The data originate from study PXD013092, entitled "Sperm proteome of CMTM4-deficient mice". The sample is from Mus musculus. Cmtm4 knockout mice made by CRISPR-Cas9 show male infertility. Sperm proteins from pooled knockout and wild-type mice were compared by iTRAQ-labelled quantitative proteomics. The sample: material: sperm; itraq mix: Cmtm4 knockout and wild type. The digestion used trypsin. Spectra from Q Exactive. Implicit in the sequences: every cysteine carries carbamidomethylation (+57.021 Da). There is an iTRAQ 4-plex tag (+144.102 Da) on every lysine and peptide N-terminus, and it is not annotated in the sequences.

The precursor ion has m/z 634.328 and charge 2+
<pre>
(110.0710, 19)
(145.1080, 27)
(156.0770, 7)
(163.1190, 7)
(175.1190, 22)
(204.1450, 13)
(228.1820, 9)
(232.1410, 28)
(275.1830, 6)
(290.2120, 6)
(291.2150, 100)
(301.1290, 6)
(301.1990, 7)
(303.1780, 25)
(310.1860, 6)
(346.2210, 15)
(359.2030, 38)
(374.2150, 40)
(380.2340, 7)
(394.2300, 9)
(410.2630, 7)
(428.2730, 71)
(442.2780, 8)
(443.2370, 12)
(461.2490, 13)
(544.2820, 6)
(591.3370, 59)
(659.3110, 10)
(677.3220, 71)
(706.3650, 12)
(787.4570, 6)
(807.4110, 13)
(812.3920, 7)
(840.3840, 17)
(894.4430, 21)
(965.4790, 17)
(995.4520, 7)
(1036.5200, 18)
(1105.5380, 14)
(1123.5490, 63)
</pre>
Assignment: SAASTDYHK 99%
PTMs: only the fixed ones | Elemental formula: C49[13C]6H86N14[15N]2O18 | Calculated monoisotopic mass: 1266.6448 Da | Share of listed intensity explained: 75% | Protein match: Pyruvate dehydrogenase E1 component subunit alpha, testis-specific form, mitochondrial (Pdha2, P35487) | Location: 237-245 | Organism: Mus musculus | Measured neutral mass: 1266.641 Da | Residues whose order the peaks leave open: none
Assigned peaks:
<pre>
(110.0710, 19) [immonium H]
(145.1080, 27) [tag ion]
(156.0770, 7) [?]
(163.1190, 7) [?]
(175.1190, 22) [?]
(204.1450, 13) [a1]
(228.1820, 9) [?]
(232.1410, 28) [b1]
(275.1830, 6) [a2]
(290.2120, 6) [?]
(291.2150, 100) [y1]
(301.1290, 6) [int. YH]
(301.1990, 7) [?]
(303.1780, 25) [b2]
(310.1860, 6) [?]
(346.2210, 15) [a3]
(359.2030, 38) [?]
(374.2150, 40) [b3]
(380.2340, 7) [?]
(394.2300, 9) [?]
(410.2630, 7) [y2-H2O]
(428.2730, 71) [y2]
(442.2780, 8) [?]
(443.2370, 12) [b4-H2O]
(461.2490, 13) [b4]
(544.2820, 6) [b5-H2O]
(591.3370, 59) [y3]
(659.3110, 10) [b6-H2O]
(677.3220, 71) [b6]
(706.3650, 12) [y4]
(787.4570, 6) [?]
(807.4110, 13) [y5]
(812.3920, 7) [a7]
(840.3840, 17) [b7]
(894.4430, 21) [y6]
(965.4790, 17) [y7]
(995.4520, 7) [?]
(1036.5200, 18) [y8]
(1105.5380, 14) [?]
(1123.5490, 63) [?]
</pre>